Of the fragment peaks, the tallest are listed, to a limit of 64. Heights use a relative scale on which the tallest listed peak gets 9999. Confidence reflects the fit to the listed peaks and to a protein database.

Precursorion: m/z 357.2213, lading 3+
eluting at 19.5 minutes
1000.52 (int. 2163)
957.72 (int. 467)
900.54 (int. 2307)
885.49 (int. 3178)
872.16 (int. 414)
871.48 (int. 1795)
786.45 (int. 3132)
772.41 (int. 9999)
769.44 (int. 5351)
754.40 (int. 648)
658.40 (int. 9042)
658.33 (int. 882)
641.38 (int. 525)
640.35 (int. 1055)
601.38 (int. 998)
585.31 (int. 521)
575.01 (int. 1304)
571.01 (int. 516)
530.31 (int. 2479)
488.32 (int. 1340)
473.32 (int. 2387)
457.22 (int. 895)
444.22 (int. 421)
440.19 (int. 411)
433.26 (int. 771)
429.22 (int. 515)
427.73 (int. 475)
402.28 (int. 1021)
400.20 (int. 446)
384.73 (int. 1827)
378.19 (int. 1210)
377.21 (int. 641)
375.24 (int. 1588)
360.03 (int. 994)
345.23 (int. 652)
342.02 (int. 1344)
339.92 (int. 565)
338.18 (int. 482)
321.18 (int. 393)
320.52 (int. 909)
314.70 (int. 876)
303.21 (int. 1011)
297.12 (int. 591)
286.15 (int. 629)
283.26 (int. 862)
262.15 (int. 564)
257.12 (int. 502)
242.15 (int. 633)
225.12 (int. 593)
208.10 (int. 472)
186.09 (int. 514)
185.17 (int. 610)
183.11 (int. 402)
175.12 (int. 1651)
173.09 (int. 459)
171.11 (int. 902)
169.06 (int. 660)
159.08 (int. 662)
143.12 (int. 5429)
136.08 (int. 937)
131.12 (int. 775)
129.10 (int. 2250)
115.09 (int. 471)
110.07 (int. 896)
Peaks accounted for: y2 303.21; y3 402.28; y4 473.32; y5 601.38; y6 658.40; y7 786.45; b2 171.11; y1-H2O 129.10; y6-NH3 641.38; y7-NH3 769.44; a2 143.12; int(GQA) 257.12
Interpretation: AVIQGQAVRK
Confidence: 99%
Not ruled out: none found
Formula: C46H84N16O13
Calculated monoisotopic mass: 1068.6404 Da
Share of listed intensity explained: 36%
Cleavages seen: 7 of 9
Source protein: Mitotic interactor and substrate of PLK1 (MISP, Q8IVT2)
Stretches of unproven order: A1-V2, R9-K10

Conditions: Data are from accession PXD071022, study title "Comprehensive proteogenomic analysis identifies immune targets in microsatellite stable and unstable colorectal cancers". Sample: Homo sapiens. Conditions of this sample: material: primary tumor tissue (colon); clinical group: colorectal adenocarcinoma; extract: HLA class I peptides (W6/32 immunoprecipitation). Digestion enzyme: none used. The instrument was Orbitrap Ascend.